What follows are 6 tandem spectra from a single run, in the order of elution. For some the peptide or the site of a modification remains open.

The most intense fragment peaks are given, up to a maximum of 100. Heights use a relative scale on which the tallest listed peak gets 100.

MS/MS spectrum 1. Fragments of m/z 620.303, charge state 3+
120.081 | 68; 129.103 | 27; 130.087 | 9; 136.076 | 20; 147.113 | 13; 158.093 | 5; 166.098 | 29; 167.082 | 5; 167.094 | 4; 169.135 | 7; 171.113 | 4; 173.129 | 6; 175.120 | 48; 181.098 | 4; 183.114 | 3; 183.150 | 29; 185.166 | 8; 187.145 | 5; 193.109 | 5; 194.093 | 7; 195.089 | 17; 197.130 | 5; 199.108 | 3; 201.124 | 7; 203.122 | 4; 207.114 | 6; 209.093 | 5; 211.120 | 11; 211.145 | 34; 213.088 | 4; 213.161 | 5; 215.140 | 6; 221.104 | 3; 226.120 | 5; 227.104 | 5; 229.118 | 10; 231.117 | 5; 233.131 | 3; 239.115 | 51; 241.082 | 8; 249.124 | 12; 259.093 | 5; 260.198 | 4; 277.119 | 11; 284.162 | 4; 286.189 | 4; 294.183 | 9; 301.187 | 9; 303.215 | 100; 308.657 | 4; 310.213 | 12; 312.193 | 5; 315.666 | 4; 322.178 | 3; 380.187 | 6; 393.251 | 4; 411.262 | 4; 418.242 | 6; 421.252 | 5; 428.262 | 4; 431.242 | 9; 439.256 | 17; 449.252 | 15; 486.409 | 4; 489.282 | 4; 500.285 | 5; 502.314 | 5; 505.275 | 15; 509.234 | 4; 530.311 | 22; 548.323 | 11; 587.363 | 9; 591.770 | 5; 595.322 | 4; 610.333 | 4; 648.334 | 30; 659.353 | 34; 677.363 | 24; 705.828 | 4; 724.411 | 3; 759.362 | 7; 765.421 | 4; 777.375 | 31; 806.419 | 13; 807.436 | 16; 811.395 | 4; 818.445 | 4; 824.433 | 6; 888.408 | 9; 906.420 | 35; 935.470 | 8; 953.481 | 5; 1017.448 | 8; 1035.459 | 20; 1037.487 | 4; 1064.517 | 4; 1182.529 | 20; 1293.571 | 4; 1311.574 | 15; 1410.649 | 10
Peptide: HTPLVEFEEEE[Methyl]SDKR, probability 0.90
Matched peaks:
- y1+, 175.120
- y2+, 303.215
- y3+, 418.242
- y4+, 505.275
- y5+, 648.334
- y6+, 777.375
- y7+, 906.420
- y8+, 1035.459
- y9+, 1182.529
- y9++, 591.770
- y10+, 1311.574
- y11+, 1410.649
- y11++, 705.828
- b2+, 239.115
- b4+, 449.252
- b5+, 548.323
- b6+, 677.363
- b7+, 824.433
- b8+, 953.481
- y1-NH3+, 158.093
- y2-NH3+, 286.189
- y5-H2O++, 315.666
- y6-H2O+, 759.362
- y6-H2O++, 380.187
- y7-H2O+, 888.408
- y8-H2O+, 1017.448
- y8-H2O++, 509.234
- y10-H2O+, 1293.571
- b2-H2O+, 221.104
- b4-H2O+, 431.242
- b5-H2O+, 530.311
- b6-H2O+, 659.353
- b7-H2O+, 806.419
- b8-H2O+, 935.470
- b9-H2O+, 1064.517
- a2+, 211.120
- int TP-CO, 171.113
- int TP-H2O, 181.098
- int PL-CO, 183.150
- int LV-CO, 185.166
- int TP, 199.108
- int VE-CO, 201.124
- int PL, 211.145
- int LV, 213.161
- int VE, 229.118
- int EE-H2O, 241.082
- int EF-CO, 249.124
- int EE, 259.093
- int EF, 277.119
- int TPL-H2O, 294.183
- int PLV, 310.213
- int TPL, 312.193
- int TPLV, 411.262
- int PLVE, 439.256
- Imm-F, 120.081

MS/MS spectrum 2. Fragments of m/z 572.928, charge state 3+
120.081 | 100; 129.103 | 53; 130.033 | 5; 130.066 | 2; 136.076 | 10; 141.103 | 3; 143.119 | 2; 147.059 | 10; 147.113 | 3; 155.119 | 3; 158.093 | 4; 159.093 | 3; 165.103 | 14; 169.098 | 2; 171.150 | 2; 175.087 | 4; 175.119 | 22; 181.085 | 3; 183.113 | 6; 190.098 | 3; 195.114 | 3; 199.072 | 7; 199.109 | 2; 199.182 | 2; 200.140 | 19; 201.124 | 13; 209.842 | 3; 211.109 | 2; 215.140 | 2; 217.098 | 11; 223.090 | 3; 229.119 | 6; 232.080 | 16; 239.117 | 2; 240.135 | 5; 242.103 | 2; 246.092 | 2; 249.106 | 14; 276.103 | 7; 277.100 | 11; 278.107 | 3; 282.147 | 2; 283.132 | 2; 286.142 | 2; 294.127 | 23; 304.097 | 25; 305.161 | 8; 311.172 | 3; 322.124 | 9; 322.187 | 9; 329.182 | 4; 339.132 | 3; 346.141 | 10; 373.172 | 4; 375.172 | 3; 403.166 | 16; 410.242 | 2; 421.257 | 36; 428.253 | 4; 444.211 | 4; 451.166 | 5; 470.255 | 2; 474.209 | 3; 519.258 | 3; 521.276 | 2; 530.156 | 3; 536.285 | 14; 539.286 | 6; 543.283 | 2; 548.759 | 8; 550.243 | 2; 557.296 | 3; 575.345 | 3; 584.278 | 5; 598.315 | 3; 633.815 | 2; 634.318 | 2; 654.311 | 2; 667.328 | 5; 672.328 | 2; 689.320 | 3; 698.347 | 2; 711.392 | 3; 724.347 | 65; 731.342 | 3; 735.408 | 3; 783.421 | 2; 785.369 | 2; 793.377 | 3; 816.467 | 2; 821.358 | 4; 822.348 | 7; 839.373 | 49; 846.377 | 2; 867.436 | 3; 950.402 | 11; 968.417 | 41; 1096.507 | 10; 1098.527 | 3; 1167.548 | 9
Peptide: FC[+71.0371]EVAKEN[+0.9840]GMDVFR, probability 0.90
Matched peaks:
- y1+, 175.119
- y2+, 322.187
- y3+, 421.257
- y4+, 536.285
- y5+, 667.328
- y6+, 724.347
- y7+, 839.373
- y8+, 968.417
- y9+, 1096.507
- y9++, 548.759
- y10+, 1167.548
- y10++, 584.278
- y11++, 633.815
- b2+, 322.124
- b3+, 451.166
- y1-NH3+, 158.093
- y2-NH3+, 305.161
- y4-NH3+, 519.258
- y7-H2O+, 821.358
- y7-NH3+, 822.348
- y8-H2O+, 950.402
- a2+, 294.127
- int AK, 200.140
- int EV-CO, 201.124
- int EV-H2O, 211.109
- int EV, 229.119
- int C[+71.0371]E-CO, 276.103
- int C[+71.0371]E, 304.097
- int AKE-H2O, 311.172
- int AKE, 329.182
- int KEN[+0.9840], 373.172
- int C[+71.0371]EV, 403.166
- int EVAK, 428.253
- int AKEN[+0.9840], 444.211
- Imm-F, 120.081
- y11++ iso1, 634.318

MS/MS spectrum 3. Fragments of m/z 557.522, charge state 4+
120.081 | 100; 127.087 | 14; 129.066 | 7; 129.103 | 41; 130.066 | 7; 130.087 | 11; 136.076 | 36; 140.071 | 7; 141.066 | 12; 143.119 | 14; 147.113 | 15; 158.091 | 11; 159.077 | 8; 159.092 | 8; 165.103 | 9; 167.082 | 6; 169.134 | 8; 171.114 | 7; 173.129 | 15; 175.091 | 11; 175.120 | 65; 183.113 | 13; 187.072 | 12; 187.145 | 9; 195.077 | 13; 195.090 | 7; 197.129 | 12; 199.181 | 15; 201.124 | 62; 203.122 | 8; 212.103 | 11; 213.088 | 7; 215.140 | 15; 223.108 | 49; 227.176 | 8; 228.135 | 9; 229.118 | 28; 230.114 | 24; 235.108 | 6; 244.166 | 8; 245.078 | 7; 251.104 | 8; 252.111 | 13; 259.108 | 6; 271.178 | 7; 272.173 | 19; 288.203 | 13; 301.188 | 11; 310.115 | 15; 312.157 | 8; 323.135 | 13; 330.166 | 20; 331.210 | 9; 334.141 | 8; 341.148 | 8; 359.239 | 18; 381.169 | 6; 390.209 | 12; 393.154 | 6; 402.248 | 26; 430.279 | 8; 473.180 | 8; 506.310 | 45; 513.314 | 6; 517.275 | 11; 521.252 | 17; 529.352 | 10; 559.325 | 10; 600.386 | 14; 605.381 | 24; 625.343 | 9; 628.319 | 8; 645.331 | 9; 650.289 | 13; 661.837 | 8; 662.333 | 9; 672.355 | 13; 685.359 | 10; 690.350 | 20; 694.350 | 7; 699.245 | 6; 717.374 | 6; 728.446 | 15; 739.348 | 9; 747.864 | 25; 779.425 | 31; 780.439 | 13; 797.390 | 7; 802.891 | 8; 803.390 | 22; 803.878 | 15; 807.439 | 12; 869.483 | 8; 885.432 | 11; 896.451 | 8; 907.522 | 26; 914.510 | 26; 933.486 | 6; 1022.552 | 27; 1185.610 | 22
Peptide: VETQFQN[+0.9840]GHYDKC[+71.0371]VFALR, probability 0.90
Matched peaks:
- y1+, 175.120
- y2+, 288.203
- y3+, 359.239
- y4+, 506.310
- y5+, 605.381
- y6+, 779.425
- y6++, 390.209
- y7+, 907.522
- y8+, 1022.552
- y9+, 1185.610
- y10++, 661.837
- y11++, 690.350
- y12++, 747.864
- y14++, 885.432
- b2+, 229.118
- b3+, 330.166
- y1-NH3+, 158.091
- y2-NH3+, 271.178
- y12-NH3++, 739.348
- y13-H2O++, 802.891
- y13-NH3++, 803.390
- b3-H2O+, 312.157
- a2+, 201.124
- int GH, 195.090
- int TQ-H2O, 212.103
- int TQ, 230.114
- int N[+0.9840]GH, 310.115
- int N[+0.9840]GHY, 473.180
- Imm-F, 120.081
- Imm-Y, 136.076
- y10++ iso1, 662.333

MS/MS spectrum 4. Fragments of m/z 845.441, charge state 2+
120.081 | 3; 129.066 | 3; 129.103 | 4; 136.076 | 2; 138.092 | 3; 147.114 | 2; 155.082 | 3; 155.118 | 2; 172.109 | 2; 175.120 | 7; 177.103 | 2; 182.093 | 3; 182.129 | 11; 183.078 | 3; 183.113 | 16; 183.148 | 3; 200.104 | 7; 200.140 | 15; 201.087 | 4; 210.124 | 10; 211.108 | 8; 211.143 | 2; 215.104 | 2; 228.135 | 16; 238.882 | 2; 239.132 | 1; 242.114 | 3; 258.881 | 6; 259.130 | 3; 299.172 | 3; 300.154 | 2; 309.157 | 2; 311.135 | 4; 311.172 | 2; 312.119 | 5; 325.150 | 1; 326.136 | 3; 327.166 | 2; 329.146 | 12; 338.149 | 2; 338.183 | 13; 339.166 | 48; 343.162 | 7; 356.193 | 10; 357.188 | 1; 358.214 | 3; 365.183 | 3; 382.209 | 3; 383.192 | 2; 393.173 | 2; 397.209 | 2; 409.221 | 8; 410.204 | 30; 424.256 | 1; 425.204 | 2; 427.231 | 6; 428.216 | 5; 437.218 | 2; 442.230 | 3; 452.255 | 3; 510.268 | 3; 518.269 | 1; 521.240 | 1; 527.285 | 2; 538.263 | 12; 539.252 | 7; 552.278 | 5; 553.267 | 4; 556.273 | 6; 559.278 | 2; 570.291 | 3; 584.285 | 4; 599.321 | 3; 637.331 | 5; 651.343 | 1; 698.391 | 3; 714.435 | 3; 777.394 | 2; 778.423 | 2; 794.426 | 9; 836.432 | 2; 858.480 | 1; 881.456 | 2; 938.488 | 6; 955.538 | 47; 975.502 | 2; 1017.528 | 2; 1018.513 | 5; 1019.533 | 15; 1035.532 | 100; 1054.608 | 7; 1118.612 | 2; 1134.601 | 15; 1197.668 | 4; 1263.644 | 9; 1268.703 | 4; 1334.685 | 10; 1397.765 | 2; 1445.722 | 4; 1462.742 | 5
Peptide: QVQAEVPGSPIFVM[Dioxidation]R, probability 0.90
Matched peaks:
- y1+, 175.120
- y2+, 338.149
- y3+, 437.218
- y4+, 584.285
- y6+, 794.426
- y7+, 881.456
- y8+, 938.488
- y9+, 1035.532
- y9++, 518.269
- y10+, 1134.601
- y11+, 1263.644
- y12+, 1334.685
- y13+, 1462.742
- b2+, 228.135
- b3+, 356.193
- b4+, 427.231
- b5+, 556.273
- y6-NH3+, 777.394
- y9-H2O+, 1017.528
- y9-NH3+, 1018.513
- y13-NH3+, 1445.722
- b2-H2O+, 210.124
- b2-NH3+, 211.108
- b3-H2O+, 338.183
- b3-NH3+, 339.166
- b4-H2O+, 409.221
- b4-NH3+, 410.204
- b5-H2O+, 538.263
- b5-NH3+, 539.252
- b6-H2O+, 637.331
- a2+, 200.140
- precursor-H2O++, 836.432
- int PG, 155.082
- int QA-CO, 172.109
- int AE-H2O, 183.078
- int PI-CO, 183.148
- int QA, 200.104
- int AE, 201.087
- int PI, 211.143
- int PGS, 242.114
- int VQA, 299.172
- int AEV, 300.154
- int QAE-H2O, 311.135
- int QAE, 329.146
- int PIF, 358.214
- int EVPG, 383.192
- int AEVP, 397.209
- int VQAE, 428.216
- int PGSPI, 452.255
- int PGSPIF, 599.321
- Imm-F, 120.081

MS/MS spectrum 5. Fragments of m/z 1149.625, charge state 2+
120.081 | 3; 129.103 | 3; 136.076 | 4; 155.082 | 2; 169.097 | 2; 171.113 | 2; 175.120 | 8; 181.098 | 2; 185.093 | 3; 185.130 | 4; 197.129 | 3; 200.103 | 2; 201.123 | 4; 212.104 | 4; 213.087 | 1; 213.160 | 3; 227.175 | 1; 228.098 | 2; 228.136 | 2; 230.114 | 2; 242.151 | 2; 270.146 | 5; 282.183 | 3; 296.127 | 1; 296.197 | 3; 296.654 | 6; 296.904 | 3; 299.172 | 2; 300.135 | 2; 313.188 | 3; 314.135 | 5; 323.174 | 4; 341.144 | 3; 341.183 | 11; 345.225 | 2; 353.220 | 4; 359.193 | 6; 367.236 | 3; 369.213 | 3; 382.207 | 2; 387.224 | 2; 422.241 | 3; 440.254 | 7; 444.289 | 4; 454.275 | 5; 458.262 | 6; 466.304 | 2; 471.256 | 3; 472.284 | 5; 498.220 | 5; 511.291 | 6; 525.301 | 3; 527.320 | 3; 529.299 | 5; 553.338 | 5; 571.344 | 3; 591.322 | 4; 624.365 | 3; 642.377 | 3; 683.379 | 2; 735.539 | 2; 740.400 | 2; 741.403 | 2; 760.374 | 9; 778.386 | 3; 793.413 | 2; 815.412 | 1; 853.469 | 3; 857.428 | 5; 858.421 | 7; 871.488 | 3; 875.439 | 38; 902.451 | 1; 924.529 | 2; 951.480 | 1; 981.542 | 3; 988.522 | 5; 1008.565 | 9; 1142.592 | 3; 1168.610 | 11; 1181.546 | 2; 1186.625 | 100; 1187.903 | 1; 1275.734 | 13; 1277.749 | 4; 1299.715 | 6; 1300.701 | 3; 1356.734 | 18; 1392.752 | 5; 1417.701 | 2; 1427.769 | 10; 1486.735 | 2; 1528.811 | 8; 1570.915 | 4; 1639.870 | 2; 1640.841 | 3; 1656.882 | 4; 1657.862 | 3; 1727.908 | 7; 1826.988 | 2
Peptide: IASSIVAQTAGIPTLPW[Oxidation]SGSGLR, probability 0.70
Matched peaks:
- y1+, 175.120
- y3+, 345.225
- y7+, 778.386
- y8+, 875.439
- y9+, 988.522
- y11+, 1186.625
- y12+, 1299.715
- y13+, 1356.734
- y14+, 1427.769
- y15+, 1528.811
- y16+, 1656.882
- y17+, 1727.908
- y18+, 1826.988
- b2+, 185.130
- b4+, 359.193
- b5+, 472.284
- b6+, 571.344
- b7+, 642.377
- b9+, 871.488
- y7-H2O+, 760.374
- y8-H2O+, 857.428
- y8-NH3+, 858.421
- y11-H2O+, 1168.610
- y16-NH3+, 1639.870
- b4-H2O+, 341.183
- b5-H2O+, 454.275
- b6-H2O+, 553.338
- b7-H2O+, 624.365
- b9-H2O+, 853.469
- b10-H2O+, 924.529
- b11-H2O+, 981.542
- int VA, 171.113
- int AQ, 200.103
- int SI, 201.123
- int QT-H2O, 212.104
- int IV, 213.160
- int QT, 230.114
- int AGI, 242.151
- int VAQ, 299.172
- int PW[Oxidation], 300.135
- int GIPT, 369.213
- int SSIV, 387.224

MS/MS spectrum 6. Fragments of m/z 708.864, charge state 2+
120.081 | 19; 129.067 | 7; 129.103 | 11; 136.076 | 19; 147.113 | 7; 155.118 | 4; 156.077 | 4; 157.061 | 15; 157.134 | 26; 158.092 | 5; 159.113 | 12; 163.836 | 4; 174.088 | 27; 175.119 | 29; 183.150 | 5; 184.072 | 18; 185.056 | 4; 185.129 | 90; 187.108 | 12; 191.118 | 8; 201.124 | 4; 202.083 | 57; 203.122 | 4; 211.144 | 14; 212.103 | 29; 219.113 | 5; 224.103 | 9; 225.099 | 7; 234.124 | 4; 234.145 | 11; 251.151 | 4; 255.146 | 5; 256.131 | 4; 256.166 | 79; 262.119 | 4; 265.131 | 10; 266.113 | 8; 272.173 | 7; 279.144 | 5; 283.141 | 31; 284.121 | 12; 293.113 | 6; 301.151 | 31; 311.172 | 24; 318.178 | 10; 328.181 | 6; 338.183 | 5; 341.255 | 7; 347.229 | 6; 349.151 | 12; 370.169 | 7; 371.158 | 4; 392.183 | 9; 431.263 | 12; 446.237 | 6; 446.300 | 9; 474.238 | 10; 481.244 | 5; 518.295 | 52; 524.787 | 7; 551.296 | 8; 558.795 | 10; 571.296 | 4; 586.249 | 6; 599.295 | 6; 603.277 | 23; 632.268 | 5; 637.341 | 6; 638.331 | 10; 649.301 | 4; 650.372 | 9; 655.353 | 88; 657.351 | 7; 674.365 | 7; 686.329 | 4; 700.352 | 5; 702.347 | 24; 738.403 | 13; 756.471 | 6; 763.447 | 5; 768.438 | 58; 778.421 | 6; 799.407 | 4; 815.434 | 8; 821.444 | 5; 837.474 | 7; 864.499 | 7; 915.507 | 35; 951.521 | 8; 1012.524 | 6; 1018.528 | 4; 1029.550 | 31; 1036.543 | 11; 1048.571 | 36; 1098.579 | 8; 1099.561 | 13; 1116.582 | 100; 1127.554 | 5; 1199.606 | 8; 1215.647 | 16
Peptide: NSVSNFLHSLE[Methyl]R, probability 0.90
Matched peaks:
- y1+, 175.119
- y2+, 318.178
- y3+, 431.263
- y4+, 518.295
- y5+, 655.353
- y6+, 768.438
- y7+, 915.507
- y8+, 1029.550
- y9+, 1116.582
- y9++, 558.795
- y10+, 1215.647
- b2+, 202.083
- b3+, 301.151
- b6+, 649.301
- b10+, 1099.561
- y1-NH3+, 158.092
- y5-H2O+, 637.341
- y5-NH3+, 638.331
- y8-NH3+, 1012.524
- y9-H2O+, 1098.579
- b2-H2O+, 184.072
- b2-NH3+, 185.056
- b3-H2O+, 283.141
- b3-NH3+, 284.121
- b4-H2O+, 370.169
- b4-NH3+, 371.158
- b6-NH3+, 632.268
- a2+, 174.088
- precursor-NH3++, 700.352
- int SV-CO, 159.113
- int SV, 187.108
- int SL, 201.124
- int HS, 225.099
- int NF-CO, 234.124
- int LH, 251.151
- int NF, 262.119
- int LHS, 338.183
- int SNF, 349.151
- int HSLE[Methyl], 481.244
- Imm-F, 120.081

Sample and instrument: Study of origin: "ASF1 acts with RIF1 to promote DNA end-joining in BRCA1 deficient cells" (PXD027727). Source species: Homo sapiens. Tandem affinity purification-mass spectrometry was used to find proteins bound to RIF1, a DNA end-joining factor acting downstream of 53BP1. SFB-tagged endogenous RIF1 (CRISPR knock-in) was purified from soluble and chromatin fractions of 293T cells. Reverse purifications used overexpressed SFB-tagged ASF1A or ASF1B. The sample: strain: HEK293T; material: cells; genotype: SFB tag knock-in at endogenous RIF1 N-terminus; treatment: bait: SFB-RIF1; extract: soluble fraction, tandem affinity purification. The digesting enzyme was trypsin. Acquisition: HCD on Q Exactive HF.